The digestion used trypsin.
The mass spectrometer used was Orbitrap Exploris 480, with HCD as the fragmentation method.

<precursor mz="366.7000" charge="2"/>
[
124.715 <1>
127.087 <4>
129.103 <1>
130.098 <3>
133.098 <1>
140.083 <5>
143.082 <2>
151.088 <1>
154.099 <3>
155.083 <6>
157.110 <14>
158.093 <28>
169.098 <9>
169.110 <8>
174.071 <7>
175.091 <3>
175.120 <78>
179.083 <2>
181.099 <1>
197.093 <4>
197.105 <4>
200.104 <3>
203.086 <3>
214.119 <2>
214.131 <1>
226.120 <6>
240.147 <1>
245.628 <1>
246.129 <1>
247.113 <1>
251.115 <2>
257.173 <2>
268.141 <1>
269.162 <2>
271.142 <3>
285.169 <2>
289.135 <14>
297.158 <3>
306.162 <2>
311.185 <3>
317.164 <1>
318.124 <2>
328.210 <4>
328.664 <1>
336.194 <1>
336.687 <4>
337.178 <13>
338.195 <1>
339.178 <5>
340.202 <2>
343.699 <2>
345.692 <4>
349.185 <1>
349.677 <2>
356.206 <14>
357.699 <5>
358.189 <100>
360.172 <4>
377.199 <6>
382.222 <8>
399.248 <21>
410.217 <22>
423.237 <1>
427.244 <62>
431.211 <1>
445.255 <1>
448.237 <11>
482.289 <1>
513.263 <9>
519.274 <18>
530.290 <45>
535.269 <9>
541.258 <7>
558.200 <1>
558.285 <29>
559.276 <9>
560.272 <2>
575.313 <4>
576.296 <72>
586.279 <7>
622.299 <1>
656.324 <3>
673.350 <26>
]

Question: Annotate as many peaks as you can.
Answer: {"175.12": "y1", "306.16": "y2", "377.20": "y3", "448.24": "y4", "519.27": "y5", "576.30": "y6", "214.13": "b2", "285.17": "b3", "356.21": "b4", "427.24": "b5", "558.29": "b6", "157.11": "y1-H2O", "158.09": "y1-NH3", "289.14": "y2-NH3", "360.17": "y3-NH3", "431.21": "y4-NH3", "197.11": "b2-NH3", "268.14": "b3-NH3", "338.20": "b4-H2O", "339.18": "b4-NH3", "410.22": "b5-NH3", "541.26": "b6-NH3", "257.17": "a3", "328.21": "a4", "399.25": "a5", "530.29": "a6", "357.70": "p-H2O++", "358.19": "p-NH3++", "143.08": "AA internal", "175.09": "AM-CO internal", "200.10": "GAA internal", "203.09": "AM internal", "214.12": "AAA internal", "271.14": "GAAA internal"}

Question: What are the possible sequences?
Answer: {"RGAAAMR": 0.99}

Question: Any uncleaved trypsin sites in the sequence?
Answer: The chain stayed uncut after R1, which makes 1.